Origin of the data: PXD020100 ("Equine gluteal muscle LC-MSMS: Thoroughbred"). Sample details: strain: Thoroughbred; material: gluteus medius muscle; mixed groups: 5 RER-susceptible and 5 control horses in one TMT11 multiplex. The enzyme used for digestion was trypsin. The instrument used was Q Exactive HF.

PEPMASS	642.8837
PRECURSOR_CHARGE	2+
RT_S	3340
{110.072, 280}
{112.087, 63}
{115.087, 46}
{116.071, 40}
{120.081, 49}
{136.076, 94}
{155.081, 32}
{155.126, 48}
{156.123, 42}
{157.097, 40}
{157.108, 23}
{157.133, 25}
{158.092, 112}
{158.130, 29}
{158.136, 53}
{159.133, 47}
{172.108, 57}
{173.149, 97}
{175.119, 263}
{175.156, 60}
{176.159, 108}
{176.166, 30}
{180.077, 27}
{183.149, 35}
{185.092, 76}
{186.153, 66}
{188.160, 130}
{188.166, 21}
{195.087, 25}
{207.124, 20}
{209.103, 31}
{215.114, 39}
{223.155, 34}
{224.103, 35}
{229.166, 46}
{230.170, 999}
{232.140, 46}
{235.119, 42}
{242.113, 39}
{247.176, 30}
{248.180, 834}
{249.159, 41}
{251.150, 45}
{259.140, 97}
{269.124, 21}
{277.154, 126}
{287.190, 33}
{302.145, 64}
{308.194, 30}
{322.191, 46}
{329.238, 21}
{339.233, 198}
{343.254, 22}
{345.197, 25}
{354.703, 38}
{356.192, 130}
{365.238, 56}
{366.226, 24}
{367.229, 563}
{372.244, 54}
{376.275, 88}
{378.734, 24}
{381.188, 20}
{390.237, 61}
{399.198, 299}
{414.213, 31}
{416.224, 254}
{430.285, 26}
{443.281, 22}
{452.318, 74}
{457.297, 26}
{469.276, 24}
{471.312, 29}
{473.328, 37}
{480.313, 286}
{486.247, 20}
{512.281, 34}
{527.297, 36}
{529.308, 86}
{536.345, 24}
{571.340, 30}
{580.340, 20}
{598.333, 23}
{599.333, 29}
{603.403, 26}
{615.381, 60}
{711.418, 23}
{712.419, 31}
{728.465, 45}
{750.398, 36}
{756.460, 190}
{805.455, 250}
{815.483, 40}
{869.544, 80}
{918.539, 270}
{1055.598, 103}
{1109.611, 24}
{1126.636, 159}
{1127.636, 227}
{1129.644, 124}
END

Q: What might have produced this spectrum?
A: [TMT6plex]-HIYLLPSGR
Reliability: 0.99

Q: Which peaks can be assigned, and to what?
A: 110.072 [imm(H)]; 112.087 [imm(R-NH3)]; 136.076 [imm(Y)]; 157.108 [y1-H2O]; 158.092 [y1-NH3]; 175.119 [y1]; 215.114 [y2-NH3]; 224.103 [int PSG-H2O]; 230.170 [intact tag]; 232.140 [y2]; 242.113 [int PSG]; 302.145 [y3-NH3]; 339.233 [a1]; 367.229 [b1]; 378.734 [b4 2+]; 390.237 [int IYL]; 399.198 [y4-NH3]; 416.224 [y4]; 452.318 [a2]; 480.313 [b2]; 512.281 [y5-NH3]; 529.308 [y5]; 615.381 [a3]; 728.465 [a4]; 756.460 [b4]; 805.455 [y7]; 869.544 [b5]; 918.539 [y8]

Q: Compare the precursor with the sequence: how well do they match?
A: From the calculated m/z, 642.8849, an error of -1.9 ppm follows.